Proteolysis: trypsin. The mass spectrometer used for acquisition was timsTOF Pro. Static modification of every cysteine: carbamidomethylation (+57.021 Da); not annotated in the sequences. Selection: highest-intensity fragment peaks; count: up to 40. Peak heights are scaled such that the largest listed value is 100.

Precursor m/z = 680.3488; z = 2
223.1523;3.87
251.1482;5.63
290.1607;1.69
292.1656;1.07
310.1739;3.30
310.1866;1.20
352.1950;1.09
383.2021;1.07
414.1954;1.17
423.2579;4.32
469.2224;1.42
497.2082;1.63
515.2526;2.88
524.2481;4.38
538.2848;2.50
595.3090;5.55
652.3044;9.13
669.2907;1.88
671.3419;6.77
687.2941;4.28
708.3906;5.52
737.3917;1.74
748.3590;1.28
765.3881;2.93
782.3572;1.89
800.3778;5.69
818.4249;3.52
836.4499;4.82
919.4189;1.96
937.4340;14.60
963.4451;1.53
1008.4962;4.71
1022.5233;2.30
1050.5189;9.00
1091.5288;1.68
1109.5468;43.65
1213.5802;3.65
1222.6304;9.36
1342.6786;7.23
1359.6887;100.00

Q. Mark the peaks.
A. 310.1739: y2 | 423.2579: y3 | 538.2848: y4 | 595.3090: y5 | 708.3906: y6 | 836.4499: y7 | 1008.4962: y9 | 1109.5468: y10 | 1222.6304: y11 | 251.1482: b2 | 352.1950: b3 | 524.2481: b5 | 652.3044: b6 | 765.3881: b7 | 383.2021: b7++ | 937.4340: b9 | 469.2224: b9++ | 1050.5189: b10 | 1213.5802: b11 | 292.1656: y2-H2O | 1091.5288: y10-H2O | 748.3590: b7-NH3 | 919.4189: b9-H2O | 223.1523: a2 | 737.3917: a7 | 1022.5233: a10 | 671.3419: parent-H2O++ | 1359.6887: parent | 414.1954: GDQL internal

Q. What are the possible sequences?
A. HITGDQLGDLYK (confident, 99%)

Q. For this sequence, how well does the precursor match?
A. With a calculated m/z of 680.3488, the error comes to 0.0 ppm.

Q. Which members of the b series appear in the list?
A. b2, b3, b5, b6, b7, b9, b10 and b11.

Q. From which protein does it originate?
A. Beta-enolase (LOC113065773, A0A6P6M9W3, Carassius auratus), residues 270 to 281 (other genes whose proteins hold it: 23).

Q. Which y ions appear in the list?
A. y2, y3, y4, y5, y6, y7, y9, y10 and y11.